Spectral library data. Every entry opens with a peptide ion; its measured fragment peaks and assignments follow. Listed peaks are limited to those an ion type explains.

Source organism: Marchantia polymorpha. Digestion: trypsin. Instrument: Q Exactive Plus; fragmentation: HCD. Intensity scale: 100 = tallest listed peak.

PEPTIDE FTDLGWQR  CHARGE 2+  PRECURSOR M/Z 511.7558
101.071[3.2%] = imm Q
120.081[100.0%] = imm F
143.117[6.0%] = LG-CO internal
159.090[4.7%] = imm W
171.112[2.9%] = LG internal
175.118[19.5%] = y1
217.080[2.9%] = TD internal
221.128[33.8%] = a2
231.113[9.7%] = b2-H2O
249.122[13.4%] = b2
286.149[4.9%] = y2-NH3
303.176[4.5%] = y2
346.138[11.6%] = b3-H2O
364.150[13.3%] = b3
489.256[7.1%] = y3
529.250[2.8%] = y4-NH3
546.276[45.4%] = y4
659.360[34.1%] = y5
757.360[3.1%] = y6-NH3
774.386[61.1%] = y6
875.434[25.6%] = y7
P(correct): 99%

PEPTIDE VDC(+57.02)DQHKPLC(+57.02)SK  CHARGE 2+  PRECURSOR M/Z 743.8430
129.102[21.1%] = y1-H2O
147.112[12.7%] = y1
234.144[13.4%] = y2
394.175[32.8%] = y3
604.311[100.0%] = y5
636.793[47.9%] = y10 2+
694.306[33.6%] = y11 2+
732.403[31.6%] = y6
734.829[33.3%] = precursor-H2O 2+
755.276[18.9%] = b6
869.462[18.3%] = y7
883.367[50.4%] = b7
P(correct): 99%